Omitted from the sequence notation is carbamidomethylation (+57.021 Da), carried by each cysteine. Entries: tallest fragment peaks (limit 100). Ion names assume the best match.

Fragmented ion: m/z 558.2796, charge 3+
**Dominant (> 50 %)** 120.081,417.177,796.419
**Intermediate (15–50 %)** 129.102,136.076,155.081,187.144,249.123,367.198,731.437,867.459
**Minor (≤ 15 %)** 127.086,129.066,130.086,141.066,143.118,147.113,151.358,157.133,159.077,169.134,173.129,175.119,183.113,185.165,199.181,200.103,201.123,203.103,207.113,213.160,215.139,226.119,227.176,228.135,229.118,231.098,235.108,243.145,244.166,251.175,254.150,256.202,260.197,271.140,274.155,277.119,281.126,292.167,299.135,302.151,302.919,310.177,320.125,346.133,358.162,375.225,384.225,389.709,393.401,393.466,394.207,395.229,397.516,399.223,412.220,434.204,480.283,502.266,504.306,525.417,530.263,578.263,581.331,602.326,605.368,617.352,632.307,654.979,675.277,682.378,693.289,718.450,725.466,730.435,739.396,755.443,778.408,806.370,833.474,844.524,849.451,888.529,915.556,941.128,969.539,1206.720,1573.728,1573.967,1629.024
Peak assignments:
y1	147.11
y2	310.18
y3	367.20
y4	480.28
y5	581.33
y6	682.38
y7	739.40
y8	796.42
y9	867.46
b2	277.12
b5	578.26
b6	693.29
b7	806.37
y1-H2O	129.10
y1-NH3	130.09
y2-H2O	292.17
y8-H2O	778.41
y8-H2O^2+	389.71
y9-H2O	849.45
b6-H2O	675.28
a2	249.12
internal PGF	302.15
internal GFD	320.13
internal PGFD	417.18
internal PGFDI	530.26
immonium F	120.08
immonium Y	136.08
Interpretation: FEPGFDIAGGTTLGYK
P(correct): 0.99
Could also be: none
PTMs: none
Elemental formula: C78H113N17O24
Calculated mass: 1671.8144 Da
Residues the ladder does not order: F1-E2, P3-F5
Another precursor seems to contribute: GAAALLLEDLK (2+, m/z 557.33): b2 129.07, b3 200.10, y2 260.20, b4 271.14, y3 375.23, b5 384.23, y5 617.35, y6 730.44

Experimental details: Sample conditions: organism: Treponema phagedenis; material: cell pellet. Enzyme: trypsin. Spectrometer: Q Exactive.